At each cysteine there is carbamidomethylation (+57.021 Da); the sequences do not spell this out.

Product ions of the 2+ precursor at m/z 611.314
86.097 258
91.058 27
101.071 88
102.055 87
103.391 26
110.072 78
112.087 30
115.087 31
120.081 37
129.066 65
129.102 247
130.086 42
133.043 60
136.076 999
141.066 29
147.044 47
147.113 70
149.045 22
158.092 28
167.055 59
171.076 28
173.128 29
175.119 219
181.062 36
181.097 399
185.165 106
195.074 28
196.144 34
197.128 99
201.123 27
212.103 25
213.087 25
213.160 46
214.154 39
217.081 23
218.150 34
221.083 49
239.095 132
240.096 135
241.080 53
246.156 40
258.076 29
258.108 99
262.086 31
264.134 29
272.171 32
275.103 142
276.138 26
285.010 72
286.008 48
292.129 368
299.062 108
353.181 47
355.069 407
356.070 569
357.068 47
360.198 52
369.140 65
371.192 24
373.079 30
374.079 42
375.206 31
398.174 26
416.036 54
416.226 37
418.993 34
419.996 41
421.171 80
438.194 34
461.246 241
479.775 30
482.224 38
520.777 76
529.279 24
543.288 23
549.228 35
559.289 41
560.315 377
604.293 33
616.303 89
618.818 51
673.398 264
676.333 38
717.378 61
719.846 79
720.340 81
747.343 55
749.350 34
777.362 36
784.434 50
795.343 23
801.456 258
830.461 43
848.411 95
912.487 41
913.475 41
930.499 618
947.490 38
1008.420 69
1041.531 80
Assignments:
m/z 136.08: Y immonium
m/z 930.50: y8
m/z 560.32: y5
m/z 292.13: b2
m/z 673.40: y6
m/z 86.10: L/I immonium
m/z 801.46: y7
m/z 461.25: y4
m/z 175.12: y1
m/z 275.10: b2-NH3
m/z 240.10: internal QE-H2O
m/z 185.17: internal IV-CO
m/z 258.11: internal QE
m/z 101.07: Q immonium
m/z 102.06: E immonium
m/z 1041.53: y9-NH3
m/z 421.17: b3
m/z 520.78: y9-H2O++
m/z 360.20: y3
m/z 784.43: y7-NH3
m/z 353.18: internal EQI-H2O
m/z 213.16: internal IV
m/z 913.48: y8-NH3
m/z 912.49: y8-H2O
m/z 246.16: y2
m/z 549.23: b4
m/z 112.09: R-NH3 immonium
m/z 173.13: internal VT-CO
m/z 264.13: a2
m/z 158.09: y1-NH3
m/z 201.12: internal VT
m/z 371.19: internal EQI
m/z 543.29: y5-NH3
What it could be:
* YQEQIVTNAR: 0.99
Chemical formula: C52H84N16O18
Calculated mass: 1220.6149 Da
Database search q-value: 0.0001
Observed mass: 1220.613 Da
Residues the ladder does not order: Y1-Q2

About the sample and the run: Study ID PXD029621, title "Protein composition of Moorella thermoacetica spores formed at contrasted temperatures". Derived from Moorella thermoacetica ATCC 39073. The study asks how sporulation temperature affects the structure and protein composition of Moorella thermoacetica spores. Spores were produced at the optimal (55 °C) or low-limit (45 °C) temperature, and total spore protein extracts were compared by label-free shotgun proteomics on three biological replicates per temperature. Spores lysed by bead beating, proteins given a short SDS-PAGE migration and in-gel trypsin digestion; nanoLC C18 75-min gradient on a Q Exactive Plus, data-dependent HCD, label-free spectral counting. The proteins underwent trypsin digestion. MS2 spectra: HCD, acquired on Exactive Plus.